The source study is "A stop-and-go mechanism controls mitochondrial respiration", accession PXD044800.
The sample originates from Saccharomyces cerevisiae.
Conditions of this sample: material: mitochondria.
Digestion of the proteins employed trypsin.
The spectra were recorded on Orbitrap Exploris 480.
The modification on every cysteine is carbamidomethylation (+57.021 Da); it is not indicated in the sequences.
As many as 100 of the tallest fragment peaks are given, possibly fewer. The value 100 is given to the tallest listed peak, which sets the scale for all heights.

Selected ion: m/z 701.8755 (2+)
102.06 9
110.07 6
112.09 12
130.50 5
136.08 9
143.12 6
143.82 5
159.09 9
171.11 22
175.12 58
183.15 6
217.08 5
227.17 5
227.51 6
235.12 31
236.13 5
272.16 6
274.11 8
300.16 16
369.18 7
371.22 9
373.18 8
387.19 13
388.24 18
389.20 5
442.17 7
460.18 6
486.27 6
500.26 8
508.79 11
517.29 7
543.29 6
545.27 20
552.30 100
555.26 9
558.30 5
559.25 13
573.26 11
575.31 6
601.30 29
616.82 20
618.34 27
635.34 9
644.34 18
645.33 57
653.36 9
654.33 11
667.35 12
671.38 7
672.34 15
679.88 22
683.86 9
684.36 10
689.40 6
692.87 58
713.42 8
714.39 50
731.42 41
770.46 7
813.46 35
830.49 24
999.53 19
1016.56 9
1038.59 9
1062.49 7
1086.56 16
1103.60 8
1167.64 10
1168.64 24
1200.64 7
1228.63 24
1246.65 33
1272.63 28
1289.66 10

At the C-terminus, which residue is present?
Arginine, i.e. R.

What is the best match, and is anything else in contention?
IGESWVITEGRR
Match probability: 0.99
Lower-ranked matches: none

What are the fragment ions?
102.06: imm(E) | 112.09: imm(R-NH3) | 143.12: a2 | 159.09: imm(W) | 171.11: b2 | 175.12: y1 | 217.08: internal ES | 272.16: a3 | 300.16: b3 | 369.18: b4-H2O | 371.22: y3-NH3 | 373.18: internal SWV | 387.19: b4 | 388.24: y3 | 460.18: internal GESW | 500.26: y4-NH3 | 508.79: y8²⁺ | 517.29: y4 | 543.29: y9-H2O²⁺ | 545.27: a5 | 552.30: y9²⁺ | 555.26: b5-H2O | 573.26: b5 | 601.30: y5-NH3 | 616.82: y10²⁺ | 618.34: y5 | 644.34: a6 | 645.33: y11²⁺ | 654.33: b6-H2O | 672.34: b6 | 692.87: p-H2O²⁺ | 714.39: y6-NH3 | 731.42: y6 | 813.46: y7-NH3 | 830.49: y7 | 999.53: y8-NH3 | 1016.56: y8 | 1086.56: y9-NH3 | 1103.60: y9 | 1200.64: a11 | 1228.63: b11 | 1272.63: y11-NH3 | 1289.66: y11

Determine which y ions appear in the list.
y1, y3, y4, y5, y6, y7, y8, y9, y10 and y11.

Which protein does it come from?
Cytochrome c oxidase subunit 26, mitochondrial (COX26, Q2V2P9), residues 24 to 35.

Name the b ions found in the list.
b2, b3, b4, b5, b6 and b11.